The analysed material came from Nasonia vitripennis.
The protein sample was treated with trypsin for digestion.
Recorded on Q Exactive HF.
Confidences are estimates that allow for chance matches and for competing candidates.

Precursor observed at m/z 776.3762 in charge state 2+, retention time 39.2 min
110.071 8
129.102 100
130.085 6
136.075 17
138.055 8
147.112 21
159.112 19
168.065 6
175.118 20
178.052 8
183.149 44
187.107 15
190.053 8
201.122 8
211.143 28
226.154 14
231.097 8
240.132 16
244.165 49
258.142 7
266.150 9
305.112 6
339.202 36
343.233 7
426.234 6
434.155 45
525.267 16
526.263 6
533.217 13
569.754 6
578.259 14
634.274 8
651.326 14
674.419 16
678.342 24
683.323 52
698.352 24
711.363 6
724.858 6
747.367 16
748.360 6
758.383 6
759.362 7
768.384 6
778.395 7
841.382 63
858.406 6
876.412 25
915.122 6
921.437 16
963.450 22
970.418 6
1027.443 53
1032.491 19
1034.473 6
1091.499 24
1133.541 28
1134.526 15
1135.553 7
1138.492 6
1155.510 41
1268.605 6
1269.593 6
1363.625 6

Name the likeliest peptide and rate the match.
VSPIQGEPM[Oxidation]AYTSR [0.98]

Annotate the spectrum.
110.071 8 ?
129.102 100 ?
130.085 6 ?
136.075 17 imm(Y)
138.055 8 ?
147.112 21 ?
159.112 19 a2
168.065 6 ?
175.118 20 y1
178.052 8 ?
183.149 44 ?
187.107 15 b2
190.053 8 ?
201.122 8 ?
211.143 28 ?
226.154 14 ?
231.097 8 ?
240.132 16 ?
244.165 49 ?
258.142 7 ?
266.150 9 b3-H2O
305.112 6 ?
339.202 36 internal PIQ
343.233 7 ?
426.234 6 internal SPIQ
434.155 45 ?
525.267 16 internal PIQGE
526.263 6 y4
533.217 13 ?
569.754 6 ?
578.259 14 y10++
634.274 8 ?
651.326 14 y12-CH4SO++
674.419 16 ?
678.342 24 ?
683.323 52 y12++
698.352 24 ?
711.363 6 b7
724.858 6 ?
747.367 16 ?
748.360 6 ?
758.383 6 ?
759.362 7 ?
768.384 6 ?
778.395 7 ?
841.382 63 y7
858.406 6 ?
876.412 25 ?
915.122 6 ?
921.437 16 ?
963.450 22 y9-CH4SO
970.418 6 y8
1027.443 53 y9
1032.491 19 ?
1034.473 6 ?
1091.499 24 y10-CH4SO
1133.541 28 ?
1134.526 15 ?
1135.553 7 ?
1138.492 6 y10-NH3
1155.510 41 y10
1268.605 6 y11
1269.593 6 ?
1363.625 6 ?

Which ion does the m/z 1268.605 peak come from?
The signal at m/z 1268.605 is annotated y11: the last 11 residues (IQGEPMAYTSR), charge 1+.

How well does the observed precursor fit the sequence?
The error is -1.3 ppm relative to the theoretical m/z of 776.3772.